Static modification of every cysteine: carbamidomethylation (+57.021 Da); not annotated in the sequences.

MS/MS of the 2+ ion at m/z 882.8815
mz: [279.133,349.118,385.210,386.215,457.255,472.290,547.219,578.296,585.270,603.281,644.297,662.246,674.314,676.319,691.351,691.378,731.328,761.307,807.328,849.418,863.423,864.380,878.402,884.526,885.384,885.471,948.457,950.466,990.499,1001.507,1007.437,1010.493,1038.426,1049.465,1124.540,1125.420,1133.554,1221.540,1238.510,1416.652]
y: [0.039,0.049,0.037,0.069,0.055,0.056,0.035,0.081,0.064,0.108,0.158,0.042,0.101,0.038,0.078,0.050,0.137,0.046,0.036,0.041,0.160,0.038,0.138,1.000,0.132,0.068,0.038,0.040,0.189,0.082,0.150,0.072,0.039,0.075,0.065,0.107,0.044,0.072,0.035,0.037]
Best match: SNM(+15.99)YENFGDIGM(+15.99)NIK 90%
Chemical formula: C74H113N19O27S2
Bond coverage: 6 of 14
From protein: Vacuolar protein sorting-associated protein 45 homolog (VPS45, O49048)
Species: Arabidopsis thaliana
Neutral mass: 1763.748 Da
Order taken from the database: S1-M3, Y4-E5, G8-D9, G11-K15
Matched peaks: 863.423 is y8, 578.296 is y5, 1010.493 is y9, 1124.540 is y10, 691.378 is y6, 349.118 is b3, 1416.652 is y12

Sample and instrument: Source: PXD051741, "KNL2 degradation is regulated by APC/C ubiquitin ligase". The analysed material came from Arabidopsis thaliana. Experimental condition: extract: IgG bead affinity purification, in-gel tryptic digest. The digestion used trypsin. Instrument = maXis.